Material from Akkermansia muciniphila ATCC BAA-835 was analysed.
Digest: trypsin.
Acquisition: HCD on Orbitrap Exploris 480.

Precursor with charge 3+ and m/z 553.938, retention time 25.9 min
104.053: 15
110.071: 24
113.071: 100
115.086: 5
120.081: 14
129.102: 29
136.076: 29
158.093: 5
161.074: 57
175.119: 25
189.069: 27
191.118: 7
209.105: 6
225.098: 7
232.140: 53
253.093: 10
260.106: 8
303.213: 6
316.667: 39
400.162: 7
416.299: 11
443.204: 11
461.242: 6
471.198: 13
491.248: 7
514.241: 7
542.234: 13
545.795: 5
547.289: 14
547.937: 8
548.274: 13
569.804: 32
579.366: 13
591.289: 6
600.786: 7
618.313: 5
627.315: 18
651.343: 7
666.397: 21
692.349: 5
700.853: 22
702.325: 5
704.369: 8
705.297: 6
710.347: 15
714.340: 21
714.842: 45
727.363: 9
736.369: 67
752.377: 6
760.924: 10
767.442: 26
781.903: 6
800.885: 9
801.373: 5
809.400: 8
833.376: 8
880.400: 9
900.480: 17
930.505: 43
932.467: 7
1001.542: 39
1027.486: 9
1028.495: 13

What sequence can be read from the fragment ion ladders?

The precursor at m/z 553.938, charge 3+, has a neutral mass of 1658.792 Da.

y ions read from the C-terminal end; the starting point is water plus a proton (19.018):
y1 175.119: +156.101 = R
y2 303.213: +128.094 = K
y3 416.299: +113.086 = L/I
y4 579.366: +163.067 = Y
y5 666.397: +87.031 = S
y6 767.442: +101.045 = T
y7 930.505: +163.063 = Y
y8 1001.542: +71.037 = A
Interval from the last y ion to the full peptide (MH+): 658.26 = a gap of unknown composition

Here is the b series, read from the N-terminus and starting from a proton (1.007):
b2 189.069: +188.062 = perhaps G + M, or S + T (order unknown)
b3 260.106: +71.037 = A

Between the cleavages of b 260.106 and y 1001.542, by the precursor mass: 399.16 = a gap of unknown composition

Sequence with mass gaps: <gap 188.062>A<gap 399.16>AYTSYLKR. Any L could be I.

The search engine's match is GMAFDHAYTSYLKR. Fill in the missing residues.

GM accounts for the 188.062 gap (calc. 188.062).
FDH accounts for the 399.16 gap (calc. 399.154).
Calculated mass 1658.788 Da; observed 1658.792 Da.

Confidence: 0.99
Peak assignments:
  175.119 y1+
  303.213 y2+
  416.299 y3+
  579.366 y4+
  666.397 y5+
  767.442 y6+
  930.505 y7+
  1001.542 y8+
  569.804 y9++
  627.315 y10++
  700.853 y11++
  736.369 y12++
  491.248 y12+++
  189.069 b2+
  260.106 b3+
  158.093 y1-NH3+
  618.313 y10-H2O++
  727.363 y12-H2O++
  161.074 a2+
  547.937 parent-H2O+++
  209.105 int(HA)
  225.098 int(DH-CO)
  253.093 int(DH)
  400.162 int(FDH)
  471.198 int(AFDH)
  104.053 imm. M
  110.071 imm. H
  120.081 imm. F
  136.076 imm. Y
  548.274 parent-H2O+++ M+1